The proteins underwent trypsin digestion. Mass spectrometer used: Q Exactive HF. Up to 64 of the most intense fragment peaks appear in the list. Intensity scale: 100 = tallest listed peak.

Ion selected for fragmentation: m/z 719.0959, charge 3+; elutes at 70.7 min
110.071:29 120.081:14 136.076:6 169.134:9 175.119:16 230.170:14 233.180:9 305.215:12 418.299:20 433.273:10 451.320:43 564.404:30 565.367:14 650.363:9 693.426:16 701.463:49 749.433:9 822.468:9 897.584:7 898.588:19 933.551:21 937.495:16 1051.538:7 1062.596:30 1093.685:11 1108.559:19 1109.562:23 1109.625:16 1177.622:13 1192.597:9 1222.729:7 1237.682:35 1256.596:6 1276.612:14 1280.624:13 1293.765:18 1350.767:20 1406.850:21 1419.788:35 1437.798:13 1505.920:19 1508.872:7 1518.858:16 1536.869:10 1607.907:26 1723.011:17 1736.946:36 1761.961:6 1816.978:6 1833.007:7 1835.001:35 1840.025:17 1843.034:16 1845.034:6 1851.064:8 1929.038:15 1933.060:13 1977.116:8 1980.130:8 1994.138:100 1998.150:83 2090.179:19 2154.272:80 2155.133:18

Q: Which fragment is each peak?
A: 175.119 -> y1, 650.363 -> y5, 749.433 -> y6, 933.551 -> y8, 1062.596 -> y9, 1177.622 -> y10, 1723.011 -> y12, 433.273 -> b1, 1093.685 -> b4, 1222.729 -> b5, 1293.765 -> b6, 1406.850 -> b7, 1505.920 -> b8, 136.076 -> imm Y, 305.215 -> whole tag

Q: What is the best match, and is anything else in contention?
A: (tmtpro)-QLK(tmtpro)DEAIVYLAQR (secure)
Likely also present: (tmtpro)-LFQEDNGM(ox)PVHLK(tmtpro), 3+, precursor 718.06. Ions: 451.320 -> y1, 564.404 -> y2, 565.367 -> b2, 693.426 -> b3, 701.463 -> y3, 822.468 -> b4, 897.584 -> y5, 937.495 -> b5, 1051.538 -> b6, 1108.559 -> b7